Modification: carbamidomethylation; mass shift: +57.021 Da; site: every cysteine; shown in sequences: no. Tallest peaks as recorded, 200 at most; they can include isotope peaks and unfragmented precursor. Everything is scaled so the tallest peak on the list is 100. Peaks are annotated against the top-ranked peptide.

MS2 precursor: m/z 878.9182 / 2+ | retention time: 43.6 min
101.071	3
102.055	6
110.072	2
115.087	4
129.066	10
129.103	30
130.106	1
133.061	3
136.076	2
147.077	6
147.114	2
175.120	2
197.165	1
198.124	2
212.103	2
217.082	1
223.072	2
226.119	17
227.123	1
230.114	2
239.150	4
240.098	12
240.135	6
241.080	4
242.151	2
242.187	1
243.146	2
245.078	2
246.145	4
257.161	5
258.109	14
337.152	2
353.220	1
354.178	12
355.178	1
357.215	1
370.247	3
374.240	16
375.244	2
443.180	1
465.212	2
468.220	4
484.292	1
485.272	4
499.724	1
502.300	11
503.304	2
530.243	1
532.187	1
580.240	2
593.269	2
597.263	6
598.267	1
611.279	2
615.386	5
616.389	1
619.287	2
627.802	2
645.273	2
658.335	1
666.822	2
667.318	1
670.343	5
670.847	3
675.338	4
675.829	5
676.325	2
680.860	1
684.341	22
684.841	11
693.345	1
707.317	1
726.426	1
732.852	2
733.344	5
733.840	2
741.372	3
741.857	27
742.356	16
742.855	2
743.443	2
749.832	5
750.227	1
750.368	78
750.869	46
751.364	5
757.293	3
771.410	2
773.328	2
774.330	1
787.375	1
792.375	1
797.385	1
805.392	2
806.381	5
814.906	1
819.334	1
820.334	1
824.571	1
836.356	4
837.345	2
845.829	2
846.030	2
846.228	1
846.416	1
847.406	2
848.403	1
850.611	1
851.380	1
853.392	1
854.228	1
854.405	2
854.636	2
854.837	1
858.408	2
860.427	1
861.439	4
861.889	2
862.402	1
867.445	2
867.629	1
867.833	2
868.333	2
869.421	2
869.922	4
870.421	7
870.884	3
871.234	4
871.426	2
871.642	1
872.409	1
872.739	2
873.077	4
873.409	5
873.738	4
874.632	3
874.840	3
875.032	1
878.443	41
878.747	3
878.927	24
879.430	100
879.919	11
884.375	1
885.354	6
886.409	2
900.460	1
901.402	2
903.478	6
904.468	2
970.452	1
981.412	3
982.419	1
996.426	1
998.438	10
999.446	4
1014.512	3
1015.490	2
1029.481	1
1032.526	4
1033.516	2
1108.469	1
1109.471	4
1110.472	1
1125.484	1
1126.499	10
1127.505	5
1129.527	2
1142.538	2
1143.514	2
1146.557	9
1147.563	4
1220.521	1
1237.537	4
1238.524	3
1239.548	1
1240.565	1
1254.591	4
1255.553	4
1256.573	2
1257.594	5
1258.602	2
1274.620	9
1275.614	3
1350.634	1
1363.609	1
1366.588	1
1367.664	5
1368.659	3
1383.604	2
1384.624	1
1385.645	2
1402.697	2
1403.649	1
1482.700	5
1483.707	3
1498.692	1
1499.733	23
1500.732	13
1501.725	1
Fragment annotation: 133.061 y1+, 246.145 y2+, 374.240 y3+, 502.300 y4+, 615.386 y5+, 743.443 y6+, 903.478 y7+, 1032.526 y8+, 1146.557 y9+, 1274.620 y10+, 1402.697 y11+, 1499.733 y12+, 750.368 y12++, 258.109 b2+, 611.279 b5+, 1255.553 b10+, 1383.604 b11+, 357.215 y3-NH3+, 484.292 y4-H2O+, 485.272 y4-NH3+, 726.426 y6-NH3+, 1014.512 y8-H2O+, 1015.490 y8-NH3+, 1129.527 y9-NH3+, 1257.594 y10-NH3+, 1385.645 y11-NH3+, 1482.700 y12-NH3+, 741.372 y12-H2O++, 741.857 y12-NH3++, 805.392 y13-H2O++, 240.098 b2-H2O+, 241.080 b2-NH3+, 337.152 b3-H2O+, 465.212 b4-H2O+, 593.269 b5-H2O+, 707.317 b6-H2O+, 836.356 b7-H2O+, 837.345 b7-NH3+, 1237.537 b10-H2O+, 1238.524 b10-NH3+, 1366.588 b11-NH3+, 102.055 a1+, 230.114 a2+, 869.922 precursor-H2O++, 870.421 precursor-NH3++, 878.927 precursor++, 198.124 internal QP-CO, 226.119 internal QP, 242.151 internal QI, 242.187 internal KL, 257.161 internal QK, 354.178 internal QPQ, 370.247 internal IQK, 468.220 internal PQQN, 530.243 internal CQIQ, 532.187 internal QNEC, 597.263 internal PQQNE, 757.293 internal PQQNEC, 101.071 Imm-Q, 227.123 internal QP 13C, 355.178 internal QPQ 13C, 375.244 y3+ 13C, 503.304 y4+ 13C, 598.267 internal PQQNE 13C, 616.389 y5+ 13C, 742.356 y12-NH3++ 13C, 742.855 y12-NH3++ 13C2, 750.869 y12++ 13C, 751.364 y12++ 13C2, 1147.563 y9+ 13C, 1258.602 y10-NH3+ 13C, 1275.614 y10+ 13C, 1483.707 y12-NH3+ 13C, 1500.732 y12+ 13C, 1501.725 y12+ 13C2
ID: EQPQQNECQIQKLN (very strong, 99%)
PTMs: only the fixed ones | Molecular formula: C71H117N23O27S | Share of listed intensity explained: 50% | Bonds covered: 12 of 13 | Specificity: one end was not made by the enzyme

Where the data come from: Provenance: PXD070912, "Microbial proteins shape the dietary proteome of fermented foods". Sample details: material: tempeh; extract: SDS lysate, S-Trap tryptic peptides. Proteins were cut into peptides with trypsin. The spectra come from Orbitrap Exploris 480, and fragmentation was by HCD.